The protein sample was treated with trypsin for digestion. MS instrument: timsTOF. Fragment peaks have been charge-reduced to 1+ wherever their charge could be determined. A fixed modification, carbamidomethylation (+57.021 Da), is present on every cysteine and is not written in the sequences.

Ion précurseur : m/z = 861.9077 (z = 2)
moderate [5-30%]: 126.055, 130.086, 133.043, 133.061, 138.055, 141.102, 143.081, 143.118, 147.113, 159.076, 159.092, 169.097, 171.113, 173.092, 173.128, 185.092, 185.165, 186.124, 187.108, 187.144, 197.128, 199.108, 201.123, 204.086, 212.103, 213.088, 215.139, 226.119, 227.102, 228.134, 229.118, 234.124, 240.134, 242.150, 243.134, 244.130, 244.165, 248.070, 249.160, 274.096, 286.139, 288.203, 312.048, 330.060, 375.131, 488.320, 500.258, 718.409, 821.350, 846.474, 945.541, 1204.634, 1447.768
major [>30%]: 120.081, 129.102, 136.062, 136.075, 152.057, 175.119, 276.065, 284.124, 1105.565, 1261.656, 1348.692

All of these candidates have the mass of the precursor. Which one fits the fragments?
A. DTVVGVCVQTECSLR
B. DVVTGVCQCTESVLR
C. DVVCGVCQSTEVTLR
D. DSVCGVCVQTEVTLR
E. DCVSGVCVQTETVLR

Best fit: E

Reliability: secure, 99%
Fragment assignments:
| m/z | ion |
|---|---|
| 175.12 | y1 |
| 288.20 | y2 |
| 488.32 | y4 |
| 718.41 | y6 |
| 846.47 | y7 |
| 945.54 | y8 |
| 1105.57 | y9 |
| 1204.63 | y10 |
| 1261.66 | y11 |
| 1348.69 | y12 |
| 1447.77 | y13 |
| 276.07 | b2 |
| 375.13 | b3 |
| 248.07 | a2 |
| 226.12 | VSG-H2O internal |
| 244.13 | VSG internal |
| 133.04 | imm(C(cam)) |